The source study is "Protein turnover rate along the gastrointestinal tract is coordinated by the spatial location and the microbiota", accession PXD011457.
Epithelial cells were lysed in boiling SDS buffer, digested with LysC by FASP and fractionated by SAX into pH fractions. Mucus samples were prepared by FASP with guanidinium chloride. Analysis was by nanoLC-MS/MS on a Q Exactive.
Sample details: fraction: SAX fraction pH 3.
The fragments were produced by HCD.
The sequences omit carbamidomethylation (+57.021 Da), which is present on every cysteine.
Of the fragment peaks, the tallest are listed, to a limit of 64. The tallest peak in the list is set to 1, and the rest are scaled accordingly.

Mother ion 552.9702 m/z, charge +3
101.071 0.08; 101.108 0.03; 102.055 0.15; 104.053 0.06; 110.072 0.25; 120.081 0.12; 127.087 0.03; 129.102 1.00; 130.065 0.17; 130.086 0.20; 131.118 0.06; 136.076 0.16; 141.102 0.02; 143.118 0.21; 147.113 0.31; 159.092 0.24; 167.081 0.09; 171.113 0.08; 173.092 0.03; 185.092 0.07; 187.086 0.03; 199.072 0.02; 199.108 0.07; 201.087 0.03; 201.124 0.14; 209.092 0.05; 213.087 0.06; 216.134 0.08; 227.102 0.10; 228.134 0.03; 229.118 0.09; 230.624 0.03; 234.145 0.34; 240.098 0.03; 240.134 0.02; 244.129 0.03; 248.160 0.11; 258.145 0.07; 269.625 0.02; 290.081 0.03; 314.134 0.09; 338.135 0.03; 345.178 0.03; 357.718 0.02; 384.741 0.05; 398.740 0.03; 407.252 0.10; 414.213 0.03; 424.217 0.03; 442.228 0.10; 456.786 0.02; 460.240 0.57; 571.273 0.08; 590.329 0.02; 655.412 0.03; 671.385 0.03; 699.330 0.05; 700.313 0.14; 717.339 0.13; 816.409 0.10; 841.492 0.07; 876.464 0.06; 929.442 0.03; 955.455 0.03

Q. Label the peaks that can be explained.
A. y1 +K (147.113) | y2 +S (234.145) | y4 +PE (460.240) | y4^2 (230.624) | y6 +QE (717.339) | y7 +V (816.409) | b2 +VA (171.113) | b6 (655.412) | b7 +W (841.492) | y1-18 (129.102) | y1-17 (130.086) | y2-18 (216.134) | y3-18 (345.178) | y3-18^2 (173.092) | y4-18 (442.228) | y5-18 (571.273) | y6-18 (699.330) | y6-17 (700.313) | b3-18^2 (141.102) | b10-18^2 (590.329) | a2 (143.118) | EP-28 internal (199.108) | DI-28 internal (201.124) | EP-18 internal (209.092) | EP internal (227.102) | VQ internal (228.134) | DI internal (229.118) | KD internal (244.129) | PES internal (314.134) | WVQ internal (414.213) | immonium Q (101.071) | immonium K (101.108) | immonium E (102.055) | immonium W (159.092)

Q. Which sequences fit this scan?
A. VAKKDIWVQEPESK [0.99]